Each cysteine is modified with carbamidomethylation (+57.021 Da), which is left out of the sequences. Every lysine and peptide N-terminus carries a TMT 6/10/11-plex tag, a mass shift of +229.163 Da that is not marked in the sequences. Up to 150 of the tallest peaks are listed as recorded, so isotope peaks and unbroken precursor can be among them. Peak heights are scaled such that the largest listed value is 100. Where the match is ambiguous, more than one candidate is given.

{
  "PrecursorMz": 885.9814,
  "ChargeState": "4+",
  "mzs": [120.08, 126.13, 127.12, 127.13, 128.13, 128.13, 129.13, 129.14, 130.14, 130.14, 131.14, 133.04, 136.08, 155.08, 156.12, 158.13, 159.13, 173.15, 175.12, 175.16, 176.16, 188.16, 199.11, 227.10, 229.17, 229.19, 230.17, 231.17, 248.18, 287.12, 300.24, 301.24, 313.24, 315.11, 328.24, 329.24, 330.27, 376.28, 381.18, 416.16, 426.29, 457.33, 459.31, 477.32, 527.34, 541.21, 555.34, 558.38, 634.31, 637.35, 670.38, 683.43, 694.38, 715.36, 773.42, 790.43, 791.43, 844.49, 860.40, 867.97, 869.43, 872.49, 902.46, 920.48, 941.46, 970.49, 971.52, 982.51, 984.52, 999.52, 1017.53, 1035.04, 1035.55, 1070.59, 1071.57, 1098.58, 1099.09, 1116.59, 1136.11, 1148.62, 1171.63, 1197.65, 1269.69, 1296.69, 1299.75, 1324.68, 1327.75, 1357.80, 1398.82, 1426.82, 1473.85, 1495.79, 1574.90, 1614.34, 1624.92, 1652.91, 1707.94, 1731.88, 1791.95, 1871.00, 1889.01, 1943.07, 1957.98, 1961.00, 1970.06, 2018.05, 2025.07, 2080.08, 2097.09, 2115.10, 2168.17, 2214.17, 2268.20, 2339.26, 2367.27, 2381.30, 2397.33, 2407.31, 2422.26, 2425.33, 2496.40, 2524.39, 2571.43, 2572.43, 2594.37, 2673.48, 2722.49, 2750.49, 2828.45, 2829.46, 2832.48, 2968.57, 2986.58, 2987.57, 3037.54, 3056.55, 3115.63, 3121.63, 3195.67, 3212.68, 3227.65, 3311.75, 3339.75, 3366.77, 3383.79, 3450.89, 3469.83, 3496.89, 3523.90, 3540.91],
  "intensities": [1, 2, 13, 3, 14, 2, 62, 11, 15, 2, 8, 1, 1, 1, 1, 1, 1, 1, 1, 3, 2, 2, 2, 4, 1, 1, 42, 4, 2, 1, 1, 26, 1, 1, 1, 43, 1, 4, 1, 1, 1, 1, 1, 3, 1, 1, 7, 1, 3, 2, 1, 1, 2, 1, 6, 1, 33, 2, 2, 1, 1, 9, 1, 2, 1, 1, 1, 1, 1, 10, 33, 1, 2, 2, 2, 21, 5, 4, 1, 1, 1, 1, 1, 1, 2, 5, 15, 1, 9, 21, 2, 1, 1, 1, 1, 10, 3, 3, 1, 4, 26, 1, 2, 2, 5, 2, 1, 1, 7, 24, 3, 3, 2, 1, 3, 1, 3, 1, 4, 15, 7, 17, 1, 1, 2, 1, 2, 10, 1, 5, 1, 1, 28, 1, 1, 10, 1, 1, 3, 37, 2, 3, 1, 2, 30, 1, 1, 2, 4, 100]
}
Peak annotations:
  3540.91 parent
  129.13 reporter ion
  329.24 b1
  230.17 whole tag
  3212.68 y23
  1017.53 y7
  791.43 y5
  2986.58 y21
  1889.01 y13
  301.24 a1
  2115.10 y15
  1098.58 y8-H2O
  1426.82 b9
  2524.39 b17
  130.14 reporter ion
  2425.33 b16
  1327.75 b8
  128.13 reporter ion
  127.12 reporter ion
  129.14 reporter ion
  2750.49 b19
  999.52 y7-H2O
  1652.91 b11
  1398.82 a9
  872.49 internal PGCTKV
  131.14 reporter ion
  555.34 b3
  2097.09 y15-H2O
  2496.40 a17
  773.42 y5-H2O
  376.28 y1
  1871.00 y13-H2O
  231.17 whole tag isotope
  227.10 internal PE
  1116.59 y8
  127.13 reporter ion
  477.32 y2
  2214.17 y16
  3195.67 y23-NH3
  2397.33 a16
  1299.75 a8
  199.11 internal PE-CO
  2722.49 a19
  128.13 reporter ion
  1071.57 y23+++
  130.14 reporter ion
  920.48 y6
  126.13 reporter ion
  694.38 y4
  1473.85 y9
  2018.05 y14
  637.35 y3
  1624.92 a11
  315.11 internal PGC
  3115.63 y22
  2968.57 y21-H2O
  527.34 a3
  902.46 y6-H2O
  1574.90 y10
  2571.43 y17
  2987.57 y21 isotope
  541.21 internal PEPGC
  2407.31 b16-H2O
  867.97 y11++
  1791.95 y12
  457.33 internal KV
  416.16 internal PGCT
  426.29 b2
  133.04 immonium C(cam)
  381.18 internal PEPG
  155.08 internal PG
  2572.43 y17 isotope
  869.43 b6
  459.31 y2-H2O
  970.49 b7
  558.38 internal TKV
  683.43 internal KVPE
First choice: VPEPGCTKVPEPGCTKVPEPGCTK, probability 99%
Calculated mass: 3539.8962 Da
Explained intensity: 84%
Cleavages seen: 21 of 23
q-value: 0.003
Protein: Small proline-rich protein 3 (SPRR3, Q9UBC9)
Protein positions: 61-84
Taxon: Homo sapiens
Order not fixed by the main ion series: P4-C6

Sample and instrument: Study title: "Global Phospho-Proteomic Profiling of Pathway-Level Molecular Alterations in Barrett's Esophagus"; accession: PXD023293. The biological source of the sample is Homo sapiens. Recorded for this sample: material: esophageal biopsy; multiplexed: Barrett's esophagus, paired adjacent normal and non-Barrett's control biopsies. Digestion enzyme: trypsin. MS used: Q Exactive HF-X. Fragment peaks have been charge-reduced to 1+ wherever their charge could be determined.